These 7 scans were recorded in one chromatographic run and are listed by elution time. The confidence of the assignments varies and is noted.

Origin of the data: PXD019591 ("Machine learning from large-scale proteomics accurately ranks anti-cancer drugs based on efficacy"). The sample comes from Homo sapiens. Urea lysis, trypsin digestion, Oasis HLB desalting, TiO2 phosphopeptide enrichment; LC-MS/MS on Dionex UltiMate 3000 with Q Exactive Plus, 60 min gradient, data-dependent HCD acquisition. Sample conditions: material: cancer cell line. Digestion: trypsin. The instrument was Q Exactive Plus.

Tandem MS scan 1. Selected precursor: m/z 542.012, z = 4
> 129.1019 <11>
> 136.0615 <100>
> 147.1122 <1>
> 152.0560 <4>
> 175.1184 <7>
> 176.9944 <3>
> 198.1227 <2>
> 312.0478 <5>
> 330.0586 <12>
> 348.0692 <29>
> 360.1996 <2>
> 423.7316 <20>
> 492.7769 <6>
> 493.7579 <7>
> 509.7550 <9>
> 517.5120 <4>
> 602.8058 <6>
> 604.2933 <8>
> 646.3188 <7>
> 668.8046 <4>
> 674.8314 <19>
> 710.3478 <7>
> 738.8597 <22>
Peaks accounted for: b2(2+) at 129.1019, y1 at 175.1184, b7-H3PO4(2+) at 360.1996, y7(2+) at 423.7316, y9(2+) at 509.7550, prec-H3PO4(4+) at 517.5120, y11(2+) at 602.8058, y12(2+) at 646.3188, y13(2+) at 674.8314, y14(2+) at 710.3478, y15(2+) at 738.8597
Peptide matches:
1. KKS[Phospho]QHGAGSSVGDASRPPYR [good, 90%]
Monoisotopic mass: 2164.0175 Da
Explained intensity: 39%
Backbone bonds with an ion: 9 of 19
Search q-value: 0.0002
Residues the ladder does not order: S3-H5, S10-V11, G12-D13, A14-Y19

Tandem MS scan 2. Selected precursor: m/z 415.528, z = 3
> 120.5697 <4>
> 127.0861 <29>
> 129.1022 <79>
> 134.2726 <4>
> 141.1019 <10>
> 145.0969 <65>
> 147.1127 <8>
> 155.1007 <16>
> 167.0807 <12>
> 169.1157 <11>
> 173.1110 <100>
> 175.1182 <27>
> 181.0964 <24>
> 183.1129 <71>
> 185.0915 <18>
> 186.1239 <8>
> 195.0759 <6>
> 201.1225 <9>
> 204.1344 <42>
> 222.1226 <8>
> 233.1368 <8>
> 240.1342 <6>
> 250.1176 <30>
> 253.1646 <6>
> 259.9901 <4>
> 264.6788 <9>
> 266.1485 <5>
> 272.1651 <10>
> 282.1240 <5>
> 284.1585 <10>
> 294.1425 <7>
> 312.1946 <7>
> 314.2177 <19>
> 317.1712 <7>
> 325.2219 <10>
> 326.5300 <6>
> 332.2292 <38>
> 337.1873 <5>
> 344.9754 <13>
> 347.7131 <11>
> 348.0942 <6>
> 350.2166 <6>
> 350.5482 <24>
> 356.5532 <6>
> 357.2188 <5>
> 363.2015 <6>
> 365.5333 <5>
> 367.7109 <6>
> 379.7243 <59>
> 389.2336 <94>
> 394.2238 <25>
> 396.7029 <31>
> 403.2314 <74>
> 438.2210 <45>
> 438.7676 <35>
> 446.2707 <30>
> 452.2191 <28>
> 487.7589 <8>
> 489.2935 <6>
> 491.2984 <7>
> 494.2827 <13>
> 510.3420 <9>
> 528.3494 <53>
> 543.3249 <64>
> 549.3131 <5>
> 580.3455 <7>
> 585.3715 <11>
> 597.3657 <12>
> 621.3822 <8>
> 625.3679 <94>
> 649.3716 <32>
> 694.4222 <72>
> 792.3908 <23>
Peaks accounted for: y1-H2O at 129.1022, a2 at 145.0969, y1 at 147.1127, y2-H2O at 186.1239, y2 at 204.1344, y5(2+) at 264.6788, y3-H2O at 314.2177, internal PVK at 325.2219, y3 at 332.2292, y7-H3PO4(2+) at 347.7131, y7(2+) at 396.7029, y8-H3PO4(2+) at 438.2210, y9-H3PO4(2+) at 487.7589, y5 at 528.3494, y6-H3PO4 at 597.3657, y7-H3PO4 at 694.4222
Peptide matches:
1. ATVT[Phospho]PS[Phospho]PVKGK [good, 95%]
Monoisotopic mass: 1243.5615 Da
Explained intensity: 30%
Backbone bonds with an ion: 5 of 10
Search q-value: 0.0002
Residues the ladder does not order: A1-T4, P5-S6, P7-V8

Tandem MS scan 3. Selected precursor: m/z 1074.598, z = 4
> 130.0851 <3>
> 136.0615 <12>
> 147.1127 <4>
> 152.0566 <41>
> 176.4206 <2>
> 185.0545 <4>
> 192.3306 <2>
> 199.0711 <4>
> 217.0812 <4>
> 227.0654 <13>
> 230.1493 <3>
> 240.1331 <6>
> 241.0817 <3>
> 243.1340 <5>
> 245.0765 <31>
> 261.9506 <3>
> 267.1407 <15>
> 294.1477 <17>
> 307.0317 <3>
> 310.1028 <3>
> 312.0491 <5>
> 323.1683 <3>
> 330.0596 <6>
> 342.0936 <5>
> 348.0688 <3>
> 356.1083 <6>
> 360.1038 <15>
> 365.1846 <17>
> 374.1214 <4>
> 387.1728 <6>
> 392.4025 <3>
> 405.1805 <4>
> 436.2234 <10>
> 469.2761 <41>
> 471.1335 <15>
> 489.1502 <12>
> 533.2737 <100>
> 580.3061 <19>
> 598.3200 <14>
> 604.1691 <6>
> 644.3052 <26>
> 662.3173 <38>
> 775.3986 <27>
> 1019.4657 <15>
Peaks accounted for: y1-NH3 at 130.0851, y1 at 147.1127, internal ED-CO at 217.0812, internal ED-H2O at 227.0654, a2 at 230.1493, b2-H2O at 240.1331, internal EI at 243.1340, internal ED at 245.0765, y5(2+) at 267.1407, y2 at 294.1477, internal EDD-H2O at 342.0936, internal DEE-H2O at 356.1083, internal EDD at 360.1038, y3 at 365.1846, internal DEE at 374.1214, y4 at 436.2234, y5-CH4SO at 469.2761, y5 at 533.2737, y6-CH4SO at 598.3200, y6-H2O at 644.3052, y6 at 662.3173, y7 at 775.3986, y9 at 1019.4657
Peptide matches:
1. KEDS[Phospho]DEEEDDDS[Phospho]EEDEEDDEDEDEDEDEIEPAAM[Oxidation]K [tentative, 60%]

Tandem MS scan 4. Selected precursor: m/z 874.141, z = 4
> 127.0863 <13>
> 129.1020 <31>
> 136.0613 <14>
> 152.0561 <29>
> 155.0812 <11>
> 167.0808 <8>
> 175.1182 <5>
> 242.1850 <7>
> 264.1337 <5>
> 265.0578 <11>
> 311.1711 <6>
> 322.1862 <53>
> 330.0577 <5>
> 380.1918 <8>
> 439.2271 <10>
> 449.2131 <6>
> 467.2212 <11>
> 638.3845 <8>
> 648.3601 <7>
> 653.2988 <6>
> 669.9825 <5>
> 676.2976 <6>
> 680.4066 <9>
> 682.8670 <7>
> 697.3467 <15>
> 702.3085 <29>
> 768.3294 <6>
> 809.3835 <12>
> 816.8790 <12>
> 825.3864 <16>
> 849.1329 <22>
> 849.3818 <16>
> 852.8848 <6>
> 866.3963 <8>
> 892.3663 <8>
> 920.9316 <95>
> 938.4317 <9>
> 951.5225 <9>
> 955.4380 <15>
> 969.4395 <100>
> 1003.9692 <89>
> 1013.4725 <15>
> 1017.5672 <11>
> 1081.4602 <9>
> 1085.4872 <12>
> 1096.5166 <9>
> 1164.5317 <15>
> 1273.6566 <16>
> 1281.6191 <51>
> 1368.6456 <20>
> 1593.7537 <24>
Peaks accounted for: y1 at 175.1182, b2 at 242.1850, internal PGGV at 311.1711, y2 at 322.1862, internal PGGVGA at 439.2271, b8 at 680.4066, y19(3+) at 702.3085, y6 at 768.3294, b27(3+) at 866.3963, y17(2+) at 920.9316, b11 at 951.5225, y18-H3PO4(2+) at 955.4380, y19-H3PO4(2+) at 1003.9692, y9 at 1081.4602
Peptide matches:
1. LKPGGVGAPSSSS[Phospho]PSPS[Phospho]PSARPGPPPSEEAMDFR [speculative, 35%]
2. LKPGGVGAPSSSSPS[Phospho]PS[Phospho]PSARPGPPPSEEAMDFR [speculative, 35%]
3. LKPGGVGAPSSS[Phospho]SPSPS[Phospho]PSARPGPPPSEEAMDFR [speculative, 10%]
Localization is not certain.

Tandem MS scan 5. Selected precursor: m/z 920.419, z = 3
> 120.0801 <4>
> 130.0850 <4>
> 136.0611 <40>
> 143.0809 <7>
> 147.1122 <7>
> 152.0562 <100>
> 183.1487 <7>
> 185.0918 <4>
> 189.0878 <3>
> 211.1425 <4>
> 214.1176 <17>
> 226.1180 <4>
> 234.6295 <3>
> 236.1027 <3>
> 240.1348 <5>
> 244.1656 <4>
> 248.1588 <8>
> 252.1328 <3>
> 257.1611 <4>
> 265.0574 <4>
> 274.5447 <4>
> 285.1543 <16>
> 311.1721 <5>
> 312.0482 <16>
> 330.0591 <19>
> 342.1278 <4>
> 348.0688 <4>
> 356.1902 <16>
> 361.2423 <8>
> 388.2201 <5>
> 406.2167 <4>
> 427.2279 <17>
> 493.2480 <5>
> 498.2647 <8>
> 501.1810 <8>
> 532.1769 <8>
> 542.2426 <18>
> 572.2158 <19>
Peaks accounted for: y1-NH3 at 130.0850, b2 at 143.0809, y1 at 147.1122, b3 at 214.1176, internal AAP at 240.1348, y2 at 248.1588, a4 at 257.1611, b4 at 285.1543, b5 at 356.1902, y3 at 361.2423, b6 at 427.2279, y9-H3PO4(2+) at 493.2480, b7 at 498.2647, y9(2+) at 542.2426
Peptide matches:
1. AAAAAAAATMALAAPSS[Phospho]PTPES[Phospho]PTMLTK [tentative, 40%]
2. AAAAAAAAT[Phospho]MALAAPSSPTPES[Phospho]PTMLTK [speculative, 15%]
3. AAAAAAAATMALAAPS[Phospho]SPTPES[Phospho]PTMLTK [speculative, 10%]
4. AAAAAAAATMALAAPSSPT[Phospho]PES[Phospho]PTMLTK [speculative, 10%]
Localization is not certain.

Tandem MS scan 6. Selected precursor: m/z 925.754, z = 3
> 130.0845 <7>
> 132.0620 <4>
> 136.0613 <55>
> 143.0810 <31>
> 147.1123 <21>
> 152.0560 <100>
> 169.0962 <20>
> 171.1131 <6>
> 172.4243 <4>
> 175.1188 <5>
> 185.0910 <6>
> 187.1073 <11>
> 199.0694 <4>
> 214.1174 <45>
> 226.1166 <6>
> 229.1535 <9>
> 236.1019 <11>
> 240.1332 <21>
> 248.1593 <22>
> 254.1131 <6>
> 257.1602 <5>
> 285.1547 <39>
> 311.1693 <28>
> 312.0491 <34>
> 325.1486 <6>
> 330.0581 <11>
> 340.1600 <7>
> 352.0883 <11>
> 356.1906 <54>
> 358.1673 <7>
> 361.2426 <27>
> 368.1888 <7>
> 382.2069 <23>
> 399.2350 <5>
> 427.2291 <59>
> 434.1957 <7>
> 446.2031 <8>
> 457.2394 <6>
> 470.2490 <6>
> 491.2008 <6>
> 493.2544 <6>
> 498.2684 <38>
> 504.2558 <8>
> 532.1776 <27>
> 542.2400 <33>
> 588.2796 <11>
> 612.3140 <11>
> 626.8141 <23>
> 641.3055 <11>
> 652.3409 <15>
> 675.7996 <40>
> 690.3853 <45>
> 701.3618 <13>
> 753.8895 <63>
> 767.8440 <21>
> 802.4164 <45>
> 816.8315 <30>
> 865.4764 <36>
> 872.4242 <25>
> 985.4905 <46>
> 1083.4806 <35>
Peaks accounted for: y1-NH3 at 130.0845, b2 at 143.0810, y1 at 147.1123, internal AP at 169.0962, internal PS at 185.0910, b3 at 214.1174, internal AAP at 240.1332, y2 at 248.1593, a4 at 257.1602, b4 at 285.1547, internal PSS[Phospho] at 352.0883, b5 at 356.1906, y3 at 361.2426, a6 at 399.2350, b6 at 427.2291, y9-H3PO4(2+) at 493.2544, b7 at 498.2684, y9(2+) at 542.2400, b9-H2O at 652.3409, y12-H3PO4(2+) at 675.7996, y6 at 690.3853, y14-H3PO4(2+) at 767.8440, y14(2+) at 816.8315, y9-H3PO4 at 985.4905, y9 at 1083.4806
Peptide matches:
1. AAAAAAAATM[Oxidation]ALAAPSS[Phospho]PTPES[Phospho]PTMLTK [fair, 70%]
2. AAAAAAAATM[Oxidation]ALAAPS[Phospho]SPTPES[Phospho]PTMLTK [speculative, 15%]
3. AAAAAAAATM[Oxidation]ALAAPSSPT[Phospho]PES[Phospho]PTMLTK [speculative, 15%]
Localization is not certain.

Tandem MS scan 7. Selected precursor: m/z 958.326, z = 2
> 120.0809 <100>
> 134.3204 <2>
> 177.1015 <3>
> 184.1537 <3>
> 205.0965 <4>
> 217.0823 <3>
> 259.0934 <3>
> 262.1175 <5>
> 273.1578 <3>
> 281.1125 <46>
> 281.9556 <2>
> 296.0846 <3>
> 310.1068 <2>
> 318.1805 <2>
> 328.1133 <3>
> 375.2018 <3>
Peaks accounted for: Imm-F at 120.0809, internal GF-CO at 177.1015, internal GF at 205.0965, internal ES at 217.0823, b2 at 259.0934, internal GFG at 262.1175, y2 at 281.1125, internal FGL at 318.1805, b3-H3PO4 at 328.1133, internal GFGL at 375.2018
Peptide matches:
1. EES[Phospho]EESDEDMGFGLFD [speculative, 35%]
2. EESEES[Phospho]DEDMGFGLFD [speculative, 25%]
Localization is not certain.